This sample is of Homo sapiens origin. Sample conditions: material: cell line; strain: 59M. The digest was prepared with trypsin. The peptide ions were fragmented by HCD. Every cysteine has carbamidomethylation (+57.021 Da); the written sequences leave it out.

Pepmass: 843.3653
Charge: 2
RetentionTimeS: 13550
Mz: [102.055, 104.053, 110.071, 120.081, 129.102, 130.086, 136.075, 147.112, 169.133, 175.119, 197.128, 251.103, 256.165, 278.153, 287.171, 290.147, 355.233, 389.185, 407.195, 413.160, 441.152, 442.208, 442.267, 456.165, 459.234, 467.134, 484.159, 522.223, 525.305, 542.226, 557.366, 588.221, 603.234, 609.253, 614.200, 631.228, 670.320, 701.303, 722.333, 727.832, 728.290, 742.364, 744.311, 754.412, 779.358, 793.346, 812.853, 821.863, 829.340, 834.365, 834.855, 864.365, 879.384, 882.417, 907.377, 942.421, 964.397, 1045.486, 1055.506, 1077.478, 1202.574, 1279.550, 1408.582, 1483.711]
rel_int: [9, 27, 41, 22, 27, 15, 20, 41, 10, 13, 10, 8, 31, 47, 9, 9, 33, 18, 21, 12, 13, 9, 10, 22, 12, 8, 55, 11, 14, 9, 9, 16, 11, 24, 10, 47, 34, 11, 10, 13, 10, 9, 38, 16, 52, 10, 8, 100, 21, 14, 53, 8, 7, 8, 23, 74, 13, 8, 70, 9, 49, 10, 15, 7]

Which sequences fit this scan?
(carb)-GMDHFLYGLSDEMK [very strong]

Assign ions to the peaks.
  147.112 y1
  278.153 y2
  407.195 y3
  522.223 y4
  609.253 y5
  722.333 y6
  779.358 y7
  942.421 y8
  1055.506 y9
  1202.574 y10
  670.320 y11++
  727.832 y12++
  793.346 y13++
  484.159 b4
  631.228 b5
  744.311 b6
  907.377 b7
  964.397 b8
  1077.478 b9
  1279.550 b11
  1408.582 b12
  129.102 y1-H2O
  130.086 y1-NH3
  389.185 y3-H2O
  456.165 a4
  603.234 a5
  879.384 a7
  834.365 parent-H2O++
  834.855 parent-NH3++
  102.055 imm(E)
  104.053 imm(M)
  110.071 imm(H)
  120.081 imm(F)
  136.075 imm(Y)
Likely interfering peptide: LPEADDIQYPSMLLLTADHDDR/3 at m/z 843.40, with y1 175.119, y2 290.147, y4 542.226, y6 728.290, y7 829.340, b8 882.417, b9 1045.486, y13 1483.711